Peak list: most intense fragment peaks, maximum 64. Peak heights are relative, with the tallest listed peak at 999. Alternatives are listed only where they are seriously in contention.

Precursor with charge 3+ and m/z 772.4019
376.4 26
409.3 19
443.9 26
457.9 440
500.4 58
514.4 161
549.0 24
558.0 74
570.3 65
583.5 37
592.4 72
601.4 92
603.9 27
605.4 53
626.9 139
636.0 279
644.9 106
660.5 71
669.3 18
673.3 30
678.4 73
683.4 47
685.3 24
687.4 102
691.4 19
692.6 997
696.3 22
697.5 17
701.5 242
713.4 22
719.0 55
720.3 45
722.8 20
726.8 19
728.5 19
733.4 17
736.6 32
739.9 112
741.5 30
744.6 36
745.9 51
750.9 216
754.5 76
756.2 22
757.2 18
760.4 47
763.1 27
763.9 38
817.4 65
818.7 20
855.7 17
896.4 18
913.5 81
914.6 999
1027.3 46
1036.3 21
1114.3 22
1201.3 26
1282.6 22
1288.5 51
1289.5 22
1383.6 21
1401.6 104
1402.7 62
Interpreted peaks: 376.4: y1 | 457.9: b6²⁺ or y6²⁺ | 514.4: b7²⁺ or y7²⁺ | 601.4: b9²⁺ or y9²⁺ | 605.4: y3 | 636.0: b10-H2O²⁺ or y10-H2O²⁺ | 644.9: b10²⁺ or y10²⁺ | 692.6: b11-H2O²⁺ or y11-H2O²⁺ | 701.5: b11²⁺ or y11²⁺ | 720.3: y4 | 817.4: y5 | 914.6: y6 | 1401.6: b11 or y11
Best candidate: [TMT6plex]-EPSSM[Oxidation]HISSSLPPDTQK[TMT6plex]
Confidence in the match: very strong, 99%
Theoretical neutral mass: 2314.1881 Da
Matched intensity: 62%
Bonds covered: 5 of 16
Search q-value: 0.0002
Species: Homo sapiens
Stretches of unproven order: E1-L11, T15-Q16

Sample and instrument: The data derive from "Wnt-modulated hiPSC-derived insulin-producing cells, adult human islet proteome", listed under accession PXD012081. In terms of species, the sample is from Homo sapiens. Sample conditions: run type: fraction series; material: hiPSC-derived pancreatic endocrine cells and adult pancreatic islets (mixed in TMT pool); extract: basic pH reversed-phase peptide fraction. For digestion, trypsin was used. Acquisition: CID on Orbitrap Fusion. Fragment masses are of low resolution, good to about 0.5 m/z.